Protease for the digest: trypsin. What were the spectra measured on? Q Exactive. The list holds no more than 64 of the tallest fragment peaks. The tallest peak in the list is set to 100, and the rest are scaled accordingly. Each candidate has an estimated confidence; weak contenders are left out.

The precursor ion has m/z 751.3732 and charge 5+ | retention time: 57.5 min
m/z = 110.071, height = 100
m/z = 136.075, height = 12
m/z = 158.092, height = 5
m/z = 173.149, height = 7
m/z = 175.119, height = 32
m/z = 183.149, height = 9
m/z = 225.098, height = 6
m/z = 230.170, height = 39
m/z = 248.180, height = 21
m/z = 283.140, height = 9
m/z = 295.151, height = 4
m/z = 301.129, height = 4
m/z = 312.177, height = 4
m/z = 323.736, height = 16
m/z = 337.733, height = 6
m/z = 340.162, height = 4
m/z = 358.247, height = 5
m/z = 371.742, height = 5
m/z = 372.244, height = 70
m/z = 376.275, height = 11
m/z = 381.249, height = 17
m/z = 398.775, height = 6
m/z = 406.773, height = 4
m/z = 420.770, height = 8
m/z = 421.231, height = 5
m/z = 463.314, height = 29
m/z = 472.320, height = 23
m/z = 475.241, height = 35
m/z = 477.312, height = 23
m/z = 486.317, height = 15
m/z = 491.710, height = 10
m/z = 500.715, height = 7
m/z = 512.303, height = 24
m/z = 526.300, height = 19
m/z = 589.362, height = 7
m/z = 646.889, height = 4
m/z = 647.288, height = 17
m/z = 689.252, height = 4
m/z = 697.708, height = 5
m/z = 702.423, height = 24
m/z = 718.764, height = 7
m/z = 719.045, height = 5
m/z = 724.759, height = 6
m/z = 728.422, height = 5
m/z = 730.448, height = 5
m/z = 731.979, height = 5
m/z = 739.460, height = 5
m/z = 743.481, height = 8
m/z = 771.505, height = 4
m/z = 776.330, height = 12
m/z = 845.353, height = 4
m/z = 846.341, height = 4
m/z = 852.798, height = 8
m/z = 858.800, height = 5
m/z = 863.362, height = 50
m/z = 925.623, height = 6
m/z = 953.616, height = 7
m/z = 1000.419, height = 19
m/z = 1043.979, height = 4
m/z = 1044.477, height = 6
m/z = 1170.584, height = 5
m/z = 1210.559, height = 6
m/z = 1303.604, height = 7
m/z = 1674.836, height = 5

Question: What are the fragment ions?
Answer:
mz,ion
175.12,y1 +R
312.18,y2 +H
475.24,y3 +Y
647.29,y5 +GD
776.33,y6 +E
863.36,y7 +S
1000.42,y8 +H
500.72,y8^2
1043.98,y19^2
1210.56,y22^2 +GYL
337.73,b2^2 +[+229.1629]-SK[+229.1629]
421.23,b3^2 +S[+79.9663]
526.30,b5^2 +PI
158.09,y1-17
295.15,y2-17
845.35,y7-18
846.34,y7-17
491.71,y8-18^2
743.48,b3-98
372.24,b3-98^2
420.77,b4-98^2
953.62,b5-98
477.31,b5-98^2
646.89,b9-98^2
728.42,b10-98^2
225.10,internal-HS
283.14,internal-PGQ
301.13,internal-YH
340.16,internal-PGQG
110.07,immonium H
136.08,immonium Y
230.17,whole tag
1044.48,y19^2 M+1

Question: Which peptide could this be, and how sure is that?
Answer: [+229.1629]-SK[+229.1629]S[+79.9663]PIPGQGYLGTERPSSVSSVHSEGDYHR
Match confidence: probable

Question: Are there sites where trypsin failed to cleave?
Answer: Missed cleavage count: 1; located after K2.